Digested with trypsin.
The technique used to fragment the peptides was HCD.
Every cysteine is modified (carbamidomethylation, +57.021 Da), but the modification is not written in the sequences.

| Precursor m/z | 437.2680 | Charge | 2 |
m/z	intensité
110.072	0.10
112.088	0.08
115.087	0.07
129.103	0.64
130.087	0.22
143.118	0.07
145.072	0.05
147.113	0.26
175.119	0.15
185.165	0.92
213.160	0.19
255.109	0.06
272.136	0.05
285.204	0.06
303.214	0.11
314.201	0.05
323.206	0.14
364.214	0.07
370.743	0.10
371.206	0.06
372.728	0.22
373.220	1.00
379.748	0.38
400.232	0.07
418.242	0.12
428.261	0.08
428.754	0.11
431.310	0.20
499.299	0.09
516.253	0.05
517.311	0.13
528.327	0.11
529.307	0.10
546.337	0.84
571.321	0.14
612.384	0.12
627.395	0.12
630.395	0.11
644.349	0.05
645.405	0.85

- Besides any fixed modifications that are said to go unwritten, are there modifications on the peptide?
  The answer is no.

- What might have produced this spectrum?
  VIRSDRK
Confidence: 0.98

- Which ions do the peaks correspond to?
  112.088 imm. R-17, 129.103 y1-18, 130.087 y1-17, 147.113 y1, 185.165 a2, 213.160 b2, 285.204 y2-18, 303.214 y2, 364.214 b6^2, 400.232 y3-18, 418.242 y3, 428.261 precursor-18^2, 428.754 precursor-17^2, 571.321 b5, 644.349 y5-17

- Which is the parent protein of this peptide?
  Sarcoplasmic/endoplasmic reticulum calcium ATPase 3 (Atp2a3, Q64518), residues 129 to 135.

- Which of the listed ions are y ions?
  y1, y2 and y3.

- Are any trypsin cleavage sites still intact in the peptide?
  The peptide has 2, after R3 and R6.

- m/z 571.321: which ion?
  The peak at m/z 571.321 is the ion b5, which here means the first 5 residues (VIRSD), charge 1+.